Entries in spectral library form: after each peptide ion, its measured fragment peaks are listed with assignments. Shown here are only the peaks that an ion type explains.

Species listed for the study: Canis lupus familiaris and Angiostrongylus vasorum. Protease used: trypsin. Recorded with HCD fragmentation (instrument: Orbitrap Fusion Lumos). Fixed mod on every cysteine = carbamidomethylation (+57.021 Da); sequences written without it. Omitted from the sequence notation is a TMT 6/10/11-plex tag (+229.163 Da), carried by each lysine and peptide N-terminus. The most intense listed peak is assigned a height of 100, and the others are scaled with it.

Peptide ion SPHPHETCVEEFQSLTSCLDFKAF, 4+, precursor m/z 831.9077
(120.080,26) = immonium F;(230.170,48) = tag ion;(317.201,10) = b(1)
(457.736,16) = b(6)++;(505.332,11) = internal FK;(523.318,12) = a(3)
(551.312,61) = b(3);(588.276,27) = b(8)++;(594.380,23) = y(3)
(620.359,21) = internal DFK;(637.810,25) = b(9)++;(638.311,28) = b(9)++ isotope
(702.331,42) = b(10)++;(702.832,58) = b(10)++ isotope;(733.443,12) = internal LDFK
(741.448,31) = y(4);(752.854,11) = y(23)++++;(766.852,100) = b(11)++
(785.424,12) = b(5);(840.386,29) = b(12)++;(840.887,34) = b(12)++ isotope
(856.474,46) = y(5);(904.414,14) = b(13)++;(904.916,24) = b(13)++ isotope
(914.464,9) = b(6);(938.925,28) = b(14)-H2O++;(939.426,46) = b(14)-NH3++
(969.558,17) = y(6);(1129.586,14) = y(7);(1216.619,15) = y(8)
(1317.666,14) = y(9)
How sure: near certain, 99%

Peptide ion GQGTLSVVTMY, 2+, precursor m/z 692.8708
(104.053,12) = immonium M;(136.075,8) = immonium Y;(182.080,10) = y(1)
(183.112,12) = internal LS-H2O;(201.123,11) = internal LS;(205.100,23) = internal TM-CO
(230.170,25) = tag ion;(233.095,7) = internal TM;(313.121,7) = y(2)
(387.221,16) = internal SVVT;(415.249,6) = b(2);(472.271,6) = b(3)
(555.307,7) = b(4)-H2O;(573.318,39) = b(4);(658.407,7) = a(5)
(686.402,42) = b(5);(745.439,8) = a(6);(755.423,63) = b(6)-H2O
(773.434,100) = b(6);(844.508,18) = a(7);(854.492,23) = b(7)-H2O
(872.502,60) = b(7);(971.570,22) = b(8);(1054.608,22) = b(9)-H2O
(1072.619,8) = b(9)
How sure: near certain, 99%

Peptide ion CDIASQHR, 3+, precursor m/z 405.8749
(110.071,9) = immonium H;(175.118,25) = y(1);(230.169,7) = tag ion
(312.177,13) = y(2);(362.203,8) = a(1);(390.199,23) = b(1)
(505.226,100) = b(2);(527.266,31) = y(4);(598.304,31) = y(5)
(618.309,17) = b(3)
How sure: near certain, 99%